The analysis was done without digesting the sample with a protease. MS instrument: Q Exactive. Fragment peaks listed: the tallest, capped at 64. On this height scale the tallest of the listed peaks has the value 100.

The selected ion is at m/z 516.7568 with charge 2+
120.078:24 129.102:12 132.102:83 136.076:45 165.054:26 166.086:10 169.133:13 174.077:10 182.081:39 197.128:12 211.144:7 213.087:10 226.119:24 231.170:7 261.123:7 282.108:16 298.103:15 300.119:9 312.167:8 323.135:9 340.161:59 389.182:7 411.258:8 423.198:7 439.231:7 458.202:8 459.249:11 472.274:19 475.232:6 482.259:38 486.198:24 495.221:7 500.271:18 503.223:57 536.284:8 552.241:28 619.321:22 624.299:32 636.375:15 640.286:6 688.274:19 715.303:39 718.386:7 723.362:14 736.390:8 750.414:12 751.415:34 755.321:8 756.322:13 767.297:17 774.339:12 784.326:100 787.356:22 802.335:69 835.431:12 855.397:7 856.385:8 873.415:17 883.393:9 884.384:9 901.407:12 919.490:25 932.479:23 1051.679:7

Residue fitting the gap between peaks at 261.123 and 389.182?
The gap equals 128.059 and corresponds to glutamine (Q), which has a residue mass of 128.059.

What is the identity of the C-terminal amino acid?
Residue: leucine or isoleucine (L/I).

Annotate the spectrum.
132.10 [y1], 231.17 [y2], 261.12 [b2], 389.18 [b3], 503.22 [b4], 715.30 [b6], 802.34 [b7], 901.41 [b8], 486.20 [b4-NH3], 784.33 [b7-H2O], 883.39 [b8-H2O], 884.38 [b8-NH3], 475.23 [a4], 774.34 [a7], 873.42 [a8], 282.11 [int(PDS-H2O)], 300.12 [int(PDS)], 340.16 [int(PQN)], 552.24 [int(PQNPD)], 136.08 [imm Y]

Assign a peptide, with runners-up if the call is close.
YPQNPDSVL 0.98

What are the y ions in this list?
y1 and y2.

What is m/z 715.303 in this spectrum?
The ion at m/z 715.303 is b6, corresponding to the first 6 residues (YPQNPD), charge 1+.

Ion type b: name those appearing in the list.
b2, b3, b4, b6, b7 and b8.